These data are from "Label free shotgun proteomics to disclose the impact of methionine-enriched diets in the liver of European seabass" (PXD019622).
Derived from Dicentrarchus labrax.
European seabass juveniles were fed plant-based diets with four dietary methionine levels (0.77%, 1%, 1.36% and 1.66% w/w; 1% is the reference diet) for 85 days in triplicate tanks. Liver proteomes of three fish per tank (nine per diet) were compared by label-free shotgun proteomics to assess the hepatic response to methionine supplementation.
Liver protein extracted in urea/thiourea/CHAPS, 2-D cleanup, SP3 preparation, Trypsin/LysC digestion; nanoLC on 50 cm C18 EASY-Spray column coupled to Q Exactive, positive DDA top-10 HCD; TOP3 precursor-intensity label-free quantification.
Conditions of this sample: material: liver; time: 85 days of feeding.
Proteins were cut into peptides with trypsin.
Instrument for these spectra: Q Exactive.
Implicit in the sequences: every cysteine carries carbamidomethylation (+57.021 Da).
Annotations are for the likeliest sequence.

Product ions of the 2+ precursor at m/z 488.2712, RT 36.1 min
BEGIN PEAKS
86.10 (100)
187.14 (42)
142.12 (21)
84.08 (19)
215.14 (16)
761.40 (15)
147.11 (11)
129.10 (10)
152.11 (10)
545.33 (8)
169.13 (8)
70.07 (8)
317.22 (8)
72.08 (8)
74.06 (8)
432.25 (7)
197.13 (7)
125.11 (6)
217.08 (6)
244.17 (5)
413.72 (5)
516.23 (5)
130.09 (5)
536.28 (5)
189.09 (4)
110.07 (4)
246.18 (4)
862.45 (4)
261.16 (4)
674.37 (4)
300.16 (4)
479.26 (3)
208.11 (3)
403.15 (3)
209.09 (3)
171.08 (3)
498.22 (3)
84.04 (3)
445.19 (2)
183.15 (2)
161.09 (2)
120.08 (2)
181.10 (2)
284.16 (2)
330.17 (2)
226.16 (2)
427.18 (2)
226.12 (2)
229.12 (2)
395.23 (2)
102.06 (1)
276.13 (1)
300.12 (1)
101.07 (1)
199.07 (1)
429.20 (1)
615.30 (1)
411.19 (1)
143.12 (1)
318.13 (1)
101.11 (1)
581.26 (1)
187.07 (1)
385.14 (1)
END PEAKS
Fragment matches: 147.11 is y1 +K | 246.18 is y2 +V | 432.25 is y4 +AD | 545.33 is y5 +L | 674.37 is y6 +E | 761.40 is y7 +S | 862.45 is y8 +T | 215.14 is b2 +LT | 129.10 is y1-H2O | 130.09 is y1-NH3 | 197.13 is b2-H2O | 284.16 is b3-H2O | 187.14 is a2 | 479.26 is precursor-H2O^2 | 161.09 is internal TS-CO | 171.08 is internal TS-H2O | 187.07 is internal AD | 189.09 is internal TS | 199.07 is internal SE-H2O | 217.08 is internal SE | 300.12 is internal TSE-H2O | 300.16 is internal LAD | 318.13 is internal TSE | 330.17 is internal SEL | 429.20 is internal ELAD | 72.08 is immonium V | 74.06 is immonium T | 84.04 is immonium E-H2O | 84.08 is immonium K-NH3 | 86.10 is immonium L/I | 101.11 is immonium K | 102.06 is immonium E
Proposed sequence: LTSELADVK
Match confidence: very high, 98%
Next best: n/a
Calculated monoisotopic mass: 974.5284 Da
Precursor mass error: -0.6 ppm
Matched intensity: 71%
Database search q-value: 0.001
Protein's organism: Dicentrarchus labrax
Termini: one end was not made by the enzyme
Order taken from the database: A6-D7